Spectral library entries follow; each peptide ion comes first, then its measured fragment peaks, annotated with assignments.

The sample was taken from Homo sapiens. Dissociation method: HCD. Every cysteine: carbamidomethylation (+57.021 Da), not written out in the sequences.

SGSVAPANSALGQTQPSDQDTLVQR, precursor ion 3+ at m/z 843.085
101.072 5.0 "Q immonium"
129.103 5.0
136.077 2.1
175.119 4.6 "y1"
186.088 4.7 "internal AN"
214.083 6.5 "b3-H2O"
230.114 4.9 "internal QT"
232.093 5.4 "b3"
269.125 2.1
283.140 2.9 "internal PAN"
285.120 7.3
285.153 3.8
303.176 9.1 "y2"
313.152 12.9 "b4-H2O"
331.161 5.8 "b4"
356.194 4.6
366.179 8.0
370.174 2.3 "internal PANS"
374.205 5.8 "a5"
384.189 16.0 "b5-H2O"
402.199 13.2 "b5"
402.248 7.6 "y3"
441.211 4.9 "internal PANSA"
515.336 2.7 "y4"
537.267 2.5
543.203 2.8 "internal PSDQD"
554.294 5.7 "internal PANSAL"
579.792 34.4 "y10 2+"
616.384 8.5 "y5"
628.343 2.5
677.367 2.8
677.873 6.1
684.330 2.6 "b8"
731.402 7.4 "y6"
739.366 7.5
822.413 6.5
823.401 5.6
834.897 2.2 "y15-NH3 2+"
840.423 5.9
857.430 2.2
859.465 8.3 "y7"
860.455 4.7
937.495 4.5
938.481 2.2
950.469 5.3
968.475 10.9
969.493 4.1
974.483 7.2 "y8"
975.474 2.2
1046.511 2.7
1054.511 7.4 "y20-H2O 2+"
1061.527 7.2 "y9"
1062.507 5.7
1063.537 11.9 "y20 2+"
1140.561 6.2 "b13"
1141.551 5.7 "y10-NH3"
1158.576 100.0 "y10"
1159.328 2.5
1258.623 2.3
1269.597 2.8 "y11-NH3"
1286.617 2.9 "y11"
1369.674 2.8 "b15"
1387.666 7.8 "y12"
1572.735 4.9 "y14"
Posterior probability: 99%

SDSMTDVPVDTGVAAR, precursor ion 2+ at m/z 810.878
120.081 3.6
127.087 4.0
129.102 3.2
143.081 1.5 "internal AA"
155.081 3.0
171.077 2.4
175.119 4.7 "y1"
191.085 1.6 "internal SM-CO"
203.066 3.7 "b2"
210.025 2.1
214.118 3.6
217.081 1.5 "internal TD"
219.079 2.5 "internal SM"
224.102 1.8
242.150 1.5 "internal VAA"
272.087 5.8 "b3-H2O"
276.133 1.7
290.098 9.1 "b3"
317.191 2.1 "y3"
327.128 2.3
348.122 2.0 "internal MTD"
370.196 1.8
403.126 2.8 "b4-H2O"
417.143 3.3
422.240 1.5
423.246 2.9
435.153 3.2 "internal DSMT"
473.284 1.6 "y5"
474.228 2.8
504.177 2.2 "b5-H2O"
522.186 1.6 "b5"
574.331 9.7 "y6"
601.189 2.4
619.201 4.3 "b6-H2O"
637.211 4.3 "b6"
659.347 4.5
689.356 3.7 "y7"
700.257 1.8
718.268 4.6 "b7-H2O"
736.279 3.0 "b7"
746.365 1.9
758.418 1.9
788.429 2.1 "y8"
793.416 2.2
802.884 1.9
803.384 3.7
852.417 1.6
852.916 3.5
867.468 1.6 "y9-H2O"
868.464 1.8 "y9-H2O isotope"
885.477 100.0 "y9"
887.472 3.0
948.115 2.8
948.446 2.4
980.473 3.3
980.798 2.7
984.547 10.8 "y10"
986.980 1.8
987.489 6.1
1002.483 3.6
1080.523 2.1
1099.572 11.5 "y11"
1101.543 2.1
1200.621 12.8 "y12"
Posterior probability: 99%

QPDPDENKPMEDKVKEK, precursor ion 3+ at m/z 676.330
120.082 4.3
129.102 22.3 "y1-H2O"
130.087 5.4 "y1-NH3"
147.113 8.7 "y1"
181.098 5.2
208.109 2.7 "b2-H2O"
209.092 12.3 "b2-NH3"
213.088 4.5 "internal PD"
226.120 6.1 "b2"
233.165 2.5
240.136 2.1
258.146 2.5 "y2-H2O"
276.156 4.7 "y2"
323.137 2.8 "b3-H2O"
324.120 2.5 "b3-NH3"
328.115 1.8 "internal DPD"
341.147 2.0 "b3"
420.608 2.1
443.117 2.3
445.683 1.9
503.321 4.6 "y4"
535.214 4.5 "b5-H2O"
536.203 5.3 "b5-NH3"
543.284 2.2 "y9-H2O 2+"
552.291 16.7 "y9 2+"
556.950 5.7
562.950 21.3 "y14 3+"
571.288 4.6
584.270 2.5 "internal PDENK"
601.277 2.2
621.957 4.7
627.631 1.8
628.290 2.0
631.415 2.7 "y5"
646.319 4.7
658.360 13.5
664.335 10.4
664.653 15.2
664.869 1.9
670.327 64.1 "precursor-H2O 3+"
670.659 100.0 "precursor-NH3 3+"
673.865 1.8
728.871 2.2 "y12-H2O 2+"
729.378 4.7 "y12-NH3 2+"
734.338 2.3
737.879 8.7 "y12 2+"
746.444 4.7 "y6"
749.869 2.0
778.301 2.3 "b7-H2O"
795.393 6.8 "y13 2+"
834.919 2.3 "y14-H2O 2+"
835.410 5.6 "y14-NH3 2+"
843.922 16.5 "y14 2+"
875.488 2.0 "y7"
878.421 2.6
890.427 1.9
901.446 5.8 "y15 2+"
901.931 4.1
906.479 12.7
907.459 7.8
932.937 1.8
1006.527 2.6 "y8"
1103.577 16.6 "y9"
1198.502 2.1
Posterior probability: 99%

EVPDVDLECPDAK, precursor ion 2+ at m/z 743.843
101.071 7.8
102.056 4.1 "a1"
115.087 4.4
120.081 11.6
129.102 31.2 "y1-H2O"
130.086 7.8 "y1-NH3"
136.076 9.4
141.102 7.4
147.113 16.0 "y1"
167.056 18.6
167.082 12.5
175.119 9.1
183.113 21.1
185.092 30.2
187.072 4.4
187.108 10.0
200.139 9.0 "y2-H2O"
201.124 60.3 "a2"
211.108 8.0 "b2-H2O"
213.087 100.0
218.150 37.5 "y2"
226.119 10.3
229.118 14.6 "b2"
239.095 7.5
244.165 8.5
250.118 11.3
278.113 7.7
284.126 7.8 "internal PDA"
284.161 11.6
290.080 4.2
299.062 30.5
301.059 20.3
312.156 19.0 "internal VPD"
359.028 18.5
361.025 17.7
409.172 8.2
417.035 4.0
419.223 15.7
427.182 31.3 "internal PDVD"
430.230 40.8 "y4"
459.201 4.1
467.746 8.3
512.270 4.2
515.273 14.5
555.252 4.5
572.249 8.2 "y5-H2O"
590.261 37.2 "y5"
629.786 7.8 "y11 2+"
669.310 7.9 "internal PDVDLE"
719.302 20.3 "y6"
740.385 20.7
814.341 8.1
832.388 19.2 "y7"
837.440 26.7
871.357 8.4
888.385 15.8
934.482 14.2
947.415 29.1 "y8"
999.459 10.5
1003.499 7.5
1046.482 17.2 "y9"
1161.504 15.6 "y10"
1196.523 4.1
1258.562 7.9 "y11"
Posterior probability: 99%